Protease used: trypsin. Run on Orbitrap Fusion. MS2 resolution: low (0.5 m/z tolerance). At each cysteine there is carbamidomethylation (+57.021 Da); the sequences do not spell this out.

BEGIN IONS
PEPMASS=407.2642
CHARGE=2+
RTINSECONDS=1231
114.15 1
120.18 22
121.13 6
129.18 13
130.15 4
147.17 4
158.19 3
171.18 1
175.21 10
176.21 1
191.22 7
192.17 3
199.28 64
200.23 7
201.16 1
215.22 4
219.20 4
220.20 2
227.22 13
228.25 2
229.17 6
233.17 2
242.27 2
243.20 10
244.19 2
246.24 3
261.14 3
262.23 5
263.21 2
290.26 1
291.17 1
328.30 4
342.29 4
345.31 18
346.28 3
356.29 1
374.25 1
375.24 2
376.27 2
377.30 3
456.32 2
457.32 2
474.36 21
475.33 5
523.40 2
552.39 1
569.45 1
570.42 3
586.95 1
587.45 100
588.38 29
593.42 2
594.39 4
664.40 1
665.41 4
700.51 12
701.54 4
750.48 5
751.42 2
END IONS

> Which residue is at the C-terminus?
R, that is, arginine.

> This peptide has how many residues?
Peptide length = 7 residues.

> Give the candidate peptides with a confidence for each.
LILEVAR [99%]

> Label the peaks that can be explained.
175.21 = y1 | 246.24 = y2 | 345.31 = y3 | 474.36 = y4 | 587.45 = y5 | 700.51 = y6 | 227.22 = b2 | 158.19 = y1-NH3 | 328.30 = y3-NH3 | 570.42 = y5-NH3 | 199.28 = a2 | 475.33 = y4 isotope | 588.38 = y5 isotope | 701.54 = y6 isotope

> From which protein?
A-type ATP synthase subunit A (atpA, A9A2R0), residues 490 to 496.